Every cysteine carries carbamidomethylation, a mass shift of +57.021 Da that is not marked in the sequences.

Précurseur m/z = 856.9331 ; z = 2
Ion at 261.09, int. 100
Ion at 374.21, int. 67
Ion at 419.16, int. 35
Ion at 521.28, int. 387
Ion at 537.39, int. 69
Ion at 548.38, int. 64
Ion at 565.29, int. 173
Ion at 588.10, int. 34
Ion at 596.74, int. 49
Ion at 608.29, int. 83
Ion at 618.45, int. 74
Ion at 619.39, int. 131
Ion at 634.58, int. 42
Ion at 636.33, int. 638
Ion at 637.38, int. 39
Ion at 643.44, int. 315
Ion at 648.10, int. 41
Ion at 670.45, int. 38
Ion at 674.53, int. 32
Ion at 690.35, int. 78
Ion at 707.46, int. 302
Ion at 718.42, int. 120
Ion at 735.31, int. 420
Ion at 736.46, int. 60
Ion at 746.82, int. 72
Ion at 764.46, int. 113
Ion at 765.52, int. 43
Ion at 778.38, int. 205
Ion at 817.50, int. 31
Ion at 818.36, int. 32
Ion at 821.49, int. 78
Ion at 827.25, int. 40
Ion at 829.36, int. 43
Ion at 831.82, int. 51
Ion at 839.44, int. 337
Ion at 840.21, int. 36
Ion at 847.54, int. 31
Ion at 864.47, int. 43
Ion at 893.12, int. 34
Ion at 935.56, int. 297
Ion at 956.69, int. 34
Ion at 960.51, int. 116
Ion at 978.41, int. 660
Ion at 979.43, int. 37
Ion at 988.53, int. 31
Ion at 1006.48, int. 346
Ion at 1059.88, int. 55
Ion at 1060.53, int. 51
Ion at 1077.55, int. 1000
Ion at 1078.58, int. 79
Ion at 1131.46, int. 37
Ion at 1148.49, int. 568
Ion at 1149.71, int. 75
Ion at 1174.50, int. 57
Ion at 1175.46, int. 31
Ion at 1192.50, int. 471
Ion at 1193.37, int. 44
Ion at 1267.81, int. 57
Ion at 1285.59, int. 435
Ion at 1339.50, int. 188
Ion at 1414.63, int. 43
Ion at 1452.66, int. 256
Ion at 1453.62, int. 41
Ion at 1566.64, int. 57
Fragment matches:
y(2): 261.09
y(3): 374.21
y(4): 521.28
a(5): 537.39
b(5): 565.29
a(6): 608.29
b(6)-NH3 or y(5)-NH3: 619.39
y(5): 636.33
y(5) M+1: 637.38
y(12)++: 643.44
y(6)-NH3: 690.35
y(6): 707.46
b(7)-NH3: 718.42
b(7): 735.31
b(7) M+1: 736.46
y(14)++: 764.46
y(7): 778.38
y(15)++: 821.49
b(8): 864.47
b(9): 935.56
y(9)-H2O: 960.51
y(9): 978.41
y(9) M+1: 979.43
b(10)-H2O: 988.53
b(10): 1006.48
y(10): 1077.55
y(10) M+1: 1078.58
y(11)-NH3: 1131.46
y(11): 1148.49
b(12)-H2O: 1174.50
b(12): 1192.50
b(12) M+1: 1193.37
y(12): 1285.59
b(13): 1339.50
y(13): 1414.63
b(14): 1452.66
b(14) M+1: 1453.62
b(15): 1566.64
Match: ANLEHAVEAAADFLNK [confident]
Calculated mass: 1711.8529 Da; Mass error: -0.8 ppm; Share of listed intensity explained: 85%; Bond coverage: 15 of 15; Species: Oryza sativa; Neutral mass: 1711.852 Da; Order not shown by the fragments: none

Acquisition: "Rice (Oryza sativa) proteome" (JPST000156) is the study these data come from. Origin (species): Oryza sativa. Enzyme: trypsin. Run on LTQ Orbitrap. Fragment masses are of low resolution, good to about 0.5 m/z.